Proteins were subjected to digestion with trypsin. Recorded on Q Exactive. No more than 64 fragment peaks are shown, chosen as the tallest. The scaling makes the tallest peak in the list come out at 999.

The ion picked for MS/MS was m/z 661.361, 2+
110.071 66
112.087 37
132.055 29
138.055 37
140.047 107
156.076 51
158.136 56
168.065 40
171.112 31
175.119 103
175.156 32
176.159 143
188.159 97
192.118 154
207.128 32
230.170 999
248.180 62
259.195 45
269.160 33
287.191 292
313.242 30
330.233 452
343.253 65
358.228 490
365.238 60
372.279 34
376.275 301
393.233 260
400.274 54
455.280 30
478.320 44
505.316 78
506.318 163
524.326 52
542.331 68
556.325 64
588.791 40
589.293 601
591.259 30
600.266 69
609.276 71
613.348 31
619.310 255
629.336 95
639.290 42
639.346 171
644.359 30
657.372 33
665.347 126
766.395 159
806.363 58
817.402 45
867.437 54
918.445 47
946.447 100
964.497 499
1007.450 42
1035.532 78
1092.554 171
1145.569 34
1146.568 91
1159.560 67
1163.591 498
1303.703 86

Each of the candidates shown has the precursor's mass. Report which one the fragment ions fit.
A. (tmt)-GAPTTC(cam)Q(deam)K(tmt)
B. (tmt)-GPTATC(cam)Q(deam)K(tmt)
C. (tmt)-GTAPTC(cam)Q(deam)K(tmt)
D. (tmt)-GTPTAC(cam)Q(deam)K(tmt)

Candidate A. The counts of b and y ions that match are 14 for A, 10 for B, 10 for C and 8 for D.

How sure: very high
Identified fragments:
mz,ion
230.170,whole tag
964.497,y(6)
358.228,b(2)
330.233,a(2)
376.275,y(1)
287.191,b(1)
766.395,y(4)
665.347,y(3)
946.447,b(7)
505.316,y(2)
1035.532,y(7)
556.325,b(4)
867.437,y(5)
259.195,a(1)
817.402,b(6)
657.372,b(5)
455.280,b(3)